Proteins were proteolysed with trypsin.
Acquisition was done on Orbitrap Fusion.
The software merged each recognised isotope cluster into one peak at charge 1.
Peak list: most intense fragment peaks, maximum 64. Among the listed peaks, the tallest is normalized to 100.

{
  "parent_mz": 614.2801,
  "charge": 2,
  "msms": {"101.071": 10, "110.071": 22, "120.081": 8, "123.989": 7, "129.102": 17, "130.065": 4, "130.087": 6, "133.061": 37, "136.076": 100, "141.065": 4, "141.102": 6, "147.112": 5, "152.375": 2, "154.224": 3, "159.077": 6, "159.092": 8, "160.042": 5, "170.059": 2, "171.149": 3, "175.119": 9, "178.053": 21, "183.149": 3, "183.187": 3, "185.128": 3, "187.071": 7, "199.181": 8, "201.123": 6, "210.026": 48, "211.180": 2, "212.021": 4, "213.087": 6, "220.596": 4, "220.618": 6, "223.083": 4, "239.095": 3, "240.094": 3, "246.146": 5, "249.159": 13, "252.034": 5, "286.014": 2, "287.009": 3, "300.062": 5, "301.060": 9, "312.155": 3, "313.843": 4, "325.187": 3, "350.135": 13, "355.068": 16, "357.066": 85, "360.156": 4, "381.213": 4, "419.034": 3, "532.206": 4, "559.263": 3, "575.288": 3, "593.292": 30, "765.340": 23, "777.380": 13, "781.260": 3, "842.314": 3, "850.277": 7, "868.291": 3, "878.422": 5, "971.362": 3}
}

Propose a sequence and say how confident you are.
{"ADYLGDPDFSK": "99%"}

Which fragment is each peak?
{"y1": 147.112, "y3": 381.213, "y5": 593.292, "y7": 765.340, "y8": 878.422, "b2": 187.071, "b3": 350.135, "y1-H2O": 129.102, "y1-NH3": 130.087, "a2": 159.077, "internal PDF": 360.156, "immonium F": 120.081, "immonium Y": 136.076}

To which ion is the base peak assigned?
m/z 136.076 is due to immonium Y, that is, the immonium ion of tyrosine.

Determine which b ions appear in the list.
b2 and b3.

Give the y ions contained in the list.
y1, y3, y5, y7 and y8.

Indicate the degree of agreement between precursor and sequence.
theoretical_mz=614.2800; error=+0.1 ppm.